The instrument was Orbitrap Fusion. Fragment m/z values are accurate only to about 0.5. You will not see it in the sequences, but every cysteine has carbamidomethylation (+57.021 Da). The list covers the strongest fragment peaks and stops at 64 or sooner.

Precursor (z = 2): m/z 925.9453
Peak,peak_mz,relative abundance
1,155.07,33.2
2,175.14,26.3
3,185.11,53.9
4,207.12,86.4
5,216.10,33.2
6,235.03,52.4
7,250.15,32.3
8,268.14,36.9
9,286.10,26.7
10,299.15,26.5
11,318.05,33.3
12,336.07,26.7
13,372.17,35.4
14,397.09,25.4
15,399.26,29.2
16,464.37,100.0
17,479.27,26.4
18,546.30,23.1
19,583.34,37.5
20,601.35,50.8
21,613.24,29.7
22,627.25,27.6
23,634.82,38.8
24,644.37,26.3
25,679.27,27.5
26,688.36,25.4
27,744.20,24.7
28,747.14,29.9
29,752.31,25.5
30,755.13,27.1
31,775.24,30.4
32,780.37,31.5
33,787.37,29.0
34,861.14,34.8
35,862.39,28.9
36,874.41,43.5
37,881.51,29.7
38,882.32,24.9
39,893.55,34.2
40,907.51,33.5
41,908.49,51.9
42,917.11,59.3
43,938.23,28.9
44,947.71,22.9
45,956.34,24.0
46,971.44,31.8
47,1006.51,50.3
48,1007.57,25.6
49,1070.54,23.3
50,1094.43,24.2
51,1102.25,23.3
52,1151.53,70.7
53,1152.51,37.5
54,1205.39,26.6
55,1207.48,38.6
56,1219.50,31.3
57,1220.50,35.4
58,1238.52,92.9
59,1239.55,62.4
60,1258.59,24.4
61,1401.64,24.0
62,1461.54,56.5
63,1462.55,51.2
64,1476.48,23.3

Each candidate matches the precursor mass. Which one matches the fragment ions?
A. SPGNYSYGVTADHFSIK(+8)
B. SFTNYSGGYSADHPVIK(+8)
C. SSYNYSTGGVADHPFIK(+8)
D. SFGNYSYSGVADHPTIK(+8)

The peptide is SFTNYSGGYSADHPVIK(+8) (B). The counts of b and y ions that match are 4 for A, 14 for B, 5 for C and 5 for D.

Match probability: 0.99
Labelled peaks: 155.07 is y1, 207.12 is a2, 235.03 is b2, 250.15 is y2-H2O, 268.14 is y2, 318.05 is b3-H2O, 336.07 is b3, 464.37 is y4, 583.34 is y5-H2O, 601.35 is y5, 613.24 is b5, 787.37 is y7, 874.41 is y8, 917.11 is parent-H2O^2+, 1094.43 is y10, 1151.53 is y11, 1152.51 is y11 isotope, 1238.52 is y12, 1239.55 is y12 isotope, 1401.64 is y13